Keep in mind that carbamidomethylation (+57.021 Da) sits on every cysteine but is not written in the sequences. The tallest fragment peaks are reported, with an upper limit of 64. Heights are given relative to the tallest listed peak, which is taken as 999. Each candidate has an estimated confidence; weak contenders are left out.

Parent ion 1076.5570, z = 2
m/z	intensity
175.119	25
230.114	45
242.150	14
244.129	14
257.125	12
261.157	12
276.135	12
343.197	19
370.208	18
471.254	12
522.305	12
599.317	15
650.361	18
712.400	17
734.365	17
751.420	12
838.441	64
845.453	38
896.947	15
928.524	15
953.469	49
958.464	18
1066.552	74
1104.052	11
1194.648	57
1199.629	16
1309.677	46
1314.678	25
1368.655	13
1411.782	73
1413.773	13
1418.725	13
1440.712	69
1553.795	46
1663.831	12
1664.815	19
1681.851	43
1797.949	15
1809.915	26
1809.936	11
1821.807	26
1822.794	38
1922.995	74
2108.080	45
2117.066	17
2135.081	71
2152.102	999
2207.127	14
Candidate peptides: {"TQLQQLMDKLDSTGASFIR": "firm, 99%"}
Modified residues: none; Formula: C92H154N26O31S; Error: +0.0 ppm; Share of listed intensity explained: 78%; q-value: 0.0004; Observed mass: 2151.099 Da
Peak identities:
- 175.119: y1
- 522.305: y4
- 650.361: y6
- 838.441: y8
- 953.469: y9
- 1066.552: y10
- 1194.648: y11
- 1309.677: y12
- 1440.712: y13
- 1553.795: y14
- 1681.851: y15
- 1809.915: y16
- 1922.995: y17
- 230.114: b2
- 343.197: b3
- 471.254: b4
- 599.317: b5
- 712.400: b6
- 958.464: b8
- 1314.678: b11
- 1663.831: y15-H2O
- 1664.815: y15-NH3
- 896.947: y16-NH3++
- 2152.102: p
- 370.208: internal QLQ

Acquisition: The material is from Nematostella vectensis. The proteins had been digested by trypsin. Acquired on Q Exactive. Fragment peaks have been charge-reduced to 1+ wherever their charge could be determined.